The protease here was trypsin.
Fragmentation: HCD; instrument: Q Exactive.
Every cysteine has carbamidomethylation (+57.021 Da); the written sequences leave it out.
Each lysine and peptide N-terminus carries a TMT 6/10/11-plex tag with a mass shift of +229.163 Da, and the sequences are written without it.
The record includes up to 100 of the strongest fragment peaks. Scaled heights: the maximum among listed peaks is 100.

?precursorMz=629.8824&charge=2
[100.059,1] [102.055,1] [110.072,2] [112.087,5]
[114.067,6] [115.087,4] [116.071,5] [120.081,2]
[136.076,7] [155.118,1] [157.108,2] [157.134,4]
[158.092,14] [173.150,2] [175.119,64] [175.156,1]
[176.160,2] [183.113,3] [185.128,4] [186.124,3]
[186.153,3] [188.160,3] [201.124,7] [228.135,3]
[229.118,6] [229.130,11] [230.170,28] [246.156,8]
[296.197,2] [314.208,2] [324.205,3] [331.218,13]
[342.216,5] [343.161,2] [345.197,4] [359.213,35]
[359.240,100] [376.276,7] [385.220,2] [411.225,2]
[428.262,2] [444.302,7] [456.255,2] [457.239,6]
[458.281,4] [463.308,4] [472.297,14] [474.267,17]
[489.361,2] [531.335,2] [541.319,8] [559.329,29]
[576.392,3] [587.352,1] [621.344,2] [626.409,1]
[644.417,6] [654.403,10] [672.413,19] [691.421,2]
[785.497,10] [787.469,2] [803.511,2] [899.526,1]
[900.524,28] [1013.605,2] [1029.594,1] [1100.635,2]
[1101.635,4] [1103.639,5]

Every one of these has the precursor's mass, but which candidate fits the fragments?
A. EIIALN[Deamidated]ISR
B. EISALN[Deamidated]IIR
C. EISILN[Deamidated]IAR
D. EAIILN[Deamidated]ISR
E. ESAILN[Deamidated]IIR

Answer: C

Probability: 99%
Peaks accounted for: E immonium 102.06, R-NH3 immonium 112.09, y1-H2O 157.11, IA-CO internal 157.13, y1-NH3 158.09, y1 175.12, IS-H2O internal 183.11, IA internal 185.13, IS internal 201.12, LN[Deamidated] internal 229.12, y2-NH3 229.13, whole tag 230.17, y2 246.16, ISI-H2O internal 296.20, ISI internal 314.21, a1 331.22, y3-NH3 342.22, b1 359.21, y3 359.24, a2 444.30, y4-H2O 456.26, y4-NH3 457.24, b2 472.30, y4 474.27, a3 531.34, b3-H2O 541.32, b3 559.33, y5 587.35, a4 644.42, b4-H2O 654.40, b4 672.41, b5 785.50, y7 787.47, b6 900.52, b7 1013.61